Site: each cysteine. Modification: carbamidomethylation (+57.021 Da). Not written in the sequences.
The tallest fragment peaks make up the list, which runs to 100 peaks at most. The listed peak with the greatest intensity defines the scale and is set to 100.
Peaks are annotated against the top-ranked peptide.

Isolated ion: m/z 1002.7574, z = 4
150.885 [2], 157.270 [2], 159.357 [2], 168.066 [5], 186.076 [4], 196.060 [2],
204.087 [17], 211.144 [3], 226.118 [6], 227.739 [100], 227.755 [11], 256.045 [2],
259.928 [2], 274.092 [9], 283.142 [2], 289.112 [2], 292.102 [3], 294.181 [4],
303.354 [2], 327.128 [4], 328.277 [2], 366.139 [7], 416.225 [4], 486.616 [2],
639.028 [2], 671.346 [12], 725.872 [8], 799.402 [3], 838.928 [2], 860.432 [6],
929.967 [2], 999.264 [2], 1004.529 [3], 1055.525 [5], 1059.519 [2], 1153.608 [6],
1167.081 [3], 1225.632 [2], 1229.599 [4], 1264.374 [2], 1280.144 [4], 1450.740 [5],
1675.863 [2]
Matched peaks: 671.346 y(7) | 725.872 y(14)++ | 1153.608 b(10) | 860.432 b(7) | 1450.740 y(14) | 1055.525 y(10) | 294.181 int(PPV) | 327.128 int(PGGD) | 416.225 y(4) | 799.402 y(8) | 1167.081 b(22)++ | 1675.863 y(16) | 1225.632 y(12) | 283.142 int(PQG)
Top hit: KLPENFMPPVPITSPIMNPGGDPQPQGLQQQPSASGPR (prob. 0.60)
Observed mass: 4007.000 Da

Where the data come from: Digestion was done with trypsin. Ions fragmented via HCD.